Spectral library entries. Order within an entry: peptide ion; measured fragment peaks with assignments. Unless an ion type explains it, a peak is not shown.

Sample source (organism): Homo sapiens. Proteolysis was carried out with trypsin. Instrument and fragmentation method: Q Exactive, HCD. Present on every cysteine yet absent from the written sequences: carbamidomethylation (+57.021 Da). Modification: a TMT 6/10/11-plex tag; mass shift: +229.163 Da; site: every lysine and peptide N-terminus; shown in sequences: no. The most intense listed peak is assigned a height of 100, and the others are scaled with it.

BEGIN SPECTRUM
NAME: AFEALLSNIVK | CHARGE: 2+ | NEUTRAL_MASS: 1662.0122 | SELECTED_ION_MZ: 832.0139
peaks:
120.081  8 = imm(F)
230.170  100 = tag ion
273.212  22 = a1+
301.208  42 = b1+
315.167  7 = internal LSN
348.156  7 = internal FEA
376.276  76 = y1+
420.281  13 = a2+
448.276  27 = b2+
475.345  38 = y2+
549.324  17 = a3+
577.319  67 = b3+
588.430  15 = y3+
620.361  9 = a4+
648.356  79 = b4+
702.472  16 = y4+
733.445  11 = a5+
761.440  70 = b5+
789.504  40 = y5+
823.502  7 = precursor-NH3++
874.525  37 = b6+
902.588  22 = y6+
943.542  7 = b7-H2O+
961.556  17 = b7+
1015.671  14 = y7+
1047.608  6 = a8+
1057.589  13 = b8-H2O+
1058.577  6 = b8-NH3+
1075.599  25 = b8+
1086.708  16 = y8+
1188.683  14 = b9+
1215.758  7 = y9+
1287.752  7 = b10+
1362.816  8 = y10+
END SPECTRUM
How sure: 0.99

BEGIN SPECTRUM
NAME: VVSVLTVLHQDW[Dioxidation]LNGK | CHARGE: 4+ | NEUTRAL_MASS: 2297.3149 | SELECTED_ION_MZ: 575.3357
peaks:
173.129  10 = internal TV-CO
201.124  6 = internal TV
223.155  8 = internal LH-CO
230.170  55 = tag ion
251.150  24 = internal LH
266.125  20 = internal HQ
301.244  17 = a1+
329.239  38 = b1+
350.219  5 = internal VLH
376.276  28 = y1+
379.209  8 = internal LHQ
381.152  11 = internal HQD
428.307  40 = b2+
433.297  93 = y2+
451.266  6 = internal TVLH
487.344  6 = a3+
494.236  6 = internal LHQD
497.329  40 = b3-H2O+
515.339  100 = b3+
530.314  34 = y3-NH3+
547.341  59 = y3+
586.413  18 = a4+
589.380  6 = b9++
596.398  28 = b4-H2O+
599.221  9 = internal HQDW[Dioxidation]
614.408  81 = b4+
621.310  8 = y8-NH3++
643.398  9 = y4-NH3+
653.409  7 = b10++
660.424  5 = y4+
710.923  12 = b11++
727.492  33 = b5+
810.530  27 = b6-H2O+
819.958  6 = b12++
828.540  24 = b6+
861.468  7 = y5-NH3+
909.598  20 = b7-H2O+
927.609  10 = b7+
976.495  10 = y6-NH3+
1040.693  19 = b8+
1104.555  11 = y7-NH3+
END SPECTRUM
How sure: 0.90